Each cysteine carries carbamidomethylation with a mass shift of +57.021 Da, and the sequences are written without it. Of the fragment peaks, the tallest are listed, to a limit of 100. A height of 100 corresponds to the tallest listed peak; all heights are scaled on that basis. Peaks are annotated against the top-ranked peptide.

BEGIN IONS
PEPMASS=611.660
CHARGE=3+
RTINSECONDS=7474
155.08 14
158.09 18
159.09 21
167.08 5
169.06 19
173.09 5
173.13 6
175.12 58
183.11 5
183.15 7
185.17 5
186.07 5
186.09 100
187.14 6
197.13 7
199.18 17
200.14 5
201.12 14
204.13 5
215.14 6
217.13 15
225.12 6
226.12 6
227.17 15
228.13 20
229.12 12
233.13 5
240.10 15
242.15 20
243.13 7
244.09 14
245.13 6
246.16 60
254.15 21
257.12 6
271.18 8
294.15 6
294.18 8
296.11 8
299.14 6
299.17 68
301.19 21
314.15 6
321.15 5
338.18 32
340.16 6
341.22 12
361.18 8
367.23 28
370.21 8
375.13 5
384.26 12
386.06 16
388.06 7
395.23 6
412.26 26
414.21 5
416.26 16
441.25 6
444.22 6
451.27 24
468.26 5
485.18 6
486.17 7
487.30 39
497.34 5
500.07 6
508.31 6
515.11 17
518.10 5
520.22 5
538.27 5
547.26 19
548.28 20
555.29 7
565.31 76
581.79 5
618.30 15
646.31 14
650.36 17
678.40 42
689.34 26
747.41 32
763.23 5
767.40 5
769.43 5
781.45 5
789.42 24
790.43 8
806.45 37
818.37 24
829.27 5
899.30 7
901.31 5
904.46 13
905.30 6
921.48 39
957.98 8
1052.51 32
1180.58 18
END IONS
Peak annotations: y1 = 175.12, y2 = 338.18, y3 = 451.27, y4 = 565.31, y5 = 678.40, y6 = 806.45, y7 = 921.48, y8 = 1052.51, y9 = 1180.58, b2 = 186.09, b3 = 299.17, b4 = 412.26, b7 = 781.45, y2-NH3 = 321.15, y4-NH3 = 548.28, y6-NH3 = 789.42, y7-NH3 = 904.46, y9-H2O 2+ = 581.79, y10-NH3 2+ = 646.31, b2-NH3 = 169.06, b4-NH3 = 395.23, b5-NH3 = 508.31, a2 = 158.09, a3 = 271.18, a4 = 384.26, internal-LL-CO = 199.18, internal-NL-CO = 200.14, internal-LL = 227.17, internal-NL = 228.13, internal-LQ = 242.15, internal-DQ = 244.09, internal-QQ = 257.12, internal-NLL = 341.22, internal-LQQ = 370.21, internal-QMD = 375.13
ID: ANLLLQQMDQLNLYR
Confidence: 99%
Not ruled out: -
Share of listed intensity explained: 54%
Source protein: Peptidase, M23/M37 family (SPO2230, Q5LR99)
Residues: 343-357
Species: Ruegeria pomeroyi
Order taken from the database: A1-N2, L5-Q6

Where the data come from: The study covers Alteromonas macleodii and Ruegeria pomeroyi DSS-3. The proteins underwent trypsin digestion. Mass spectrometer used: Orbitrap Fusion.